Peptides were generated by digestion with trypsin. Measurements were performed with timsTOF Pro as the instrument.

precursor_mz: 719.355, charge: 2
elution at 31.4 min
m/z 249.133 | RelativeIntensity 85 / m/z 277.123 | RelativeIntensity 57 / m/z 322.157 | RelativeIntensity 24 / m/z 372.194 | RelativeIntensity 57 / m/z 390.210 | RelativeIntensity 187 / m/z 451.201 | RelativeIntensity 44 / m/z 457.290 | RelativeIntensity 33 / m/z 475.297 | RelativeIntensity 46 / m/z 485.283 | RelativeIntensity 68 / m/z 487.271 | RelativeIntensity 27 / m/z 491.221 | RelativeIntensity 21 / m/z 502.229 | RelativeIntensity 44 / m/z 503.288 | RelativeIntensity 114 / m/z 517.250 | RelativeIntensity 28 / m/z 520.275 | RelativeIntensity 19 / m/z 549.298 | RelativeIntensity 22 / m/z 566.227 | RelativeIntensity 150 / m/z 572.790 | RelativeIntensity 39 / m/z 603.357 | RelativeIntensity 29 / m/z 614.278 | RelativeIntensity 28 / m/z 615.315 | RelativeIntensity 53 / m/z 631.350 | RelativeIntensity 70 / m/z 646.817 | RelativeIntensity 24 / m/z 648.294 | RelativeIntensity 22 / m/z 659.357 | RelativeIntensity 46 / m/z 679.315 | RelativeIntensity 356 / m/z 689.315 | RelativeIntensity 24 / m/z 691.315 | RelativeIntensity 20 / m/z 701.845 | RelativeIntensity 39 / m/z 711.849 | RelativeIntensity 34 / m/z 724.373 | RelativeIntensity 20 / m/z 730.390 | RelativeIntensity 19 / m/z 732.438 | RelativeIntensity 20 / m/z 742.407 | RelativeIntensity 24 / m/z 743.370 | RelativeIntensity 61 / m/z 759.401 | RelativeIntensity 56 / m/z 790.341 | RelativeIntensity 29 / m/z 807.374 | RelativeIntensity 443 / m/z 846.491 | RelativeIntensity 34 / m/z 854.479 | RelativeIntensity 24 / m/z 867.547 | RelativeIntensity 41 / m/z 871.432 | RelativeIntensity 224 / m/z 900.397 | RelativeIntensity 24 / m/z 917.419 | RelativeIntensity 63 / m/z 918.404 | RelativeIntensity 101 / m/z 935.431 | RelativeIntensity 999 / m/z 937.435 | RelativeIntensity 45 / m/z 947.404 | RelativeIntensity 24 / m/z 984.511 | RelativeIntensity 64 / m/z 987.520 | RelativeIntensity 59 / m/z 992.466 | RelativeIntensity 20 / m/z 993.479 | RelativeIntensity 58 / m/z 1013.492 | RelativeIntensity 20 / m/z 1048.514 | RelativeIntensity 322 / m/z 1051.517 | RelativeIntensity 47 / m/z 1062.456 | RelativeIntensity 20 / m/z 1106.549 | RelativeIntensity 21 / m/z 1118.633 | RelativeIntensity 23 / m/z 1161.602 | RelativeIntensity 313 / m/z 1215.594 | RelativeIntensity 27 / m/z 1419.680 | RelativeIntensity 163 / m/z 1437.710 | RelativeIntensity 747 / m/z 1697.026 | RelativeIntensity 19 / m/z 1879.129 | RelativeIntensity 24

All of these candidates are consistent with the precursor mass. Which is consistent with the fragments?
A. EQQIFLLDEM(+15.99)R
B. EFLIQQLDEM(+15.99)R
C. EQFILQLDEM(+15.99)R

B. Matches among the b and y ions: 6 for A, 14 for B and 8 for C.

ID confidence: 99%
Labelled peaks:
277.123 → b2
322.157 → y2
372.194 → b3-H2O
390.210 → b3
451.201 → y3
475.297 → a4
485.283 → b4-H2O
502.229 → y4-CH4SO
503.288 → b4
566.227 → y4
572.790 → y9-NH3²⁺
603.357 → a5
615.315 → y5-CH4SO
631.350 → b5
679.315 → y5
743.370 → y6-CH4SO
759.401 → b6
790.341 → y6-NH3
807.374 → y6
854.479 → b7-H2O
871.432 → y7-CH4SO
917.419 → y7-H2O
918.404 → y7-NH3
935.431 → y7
987.520 → b8
1048.514 → y8
1161.602 → y9
1437.710 → precursor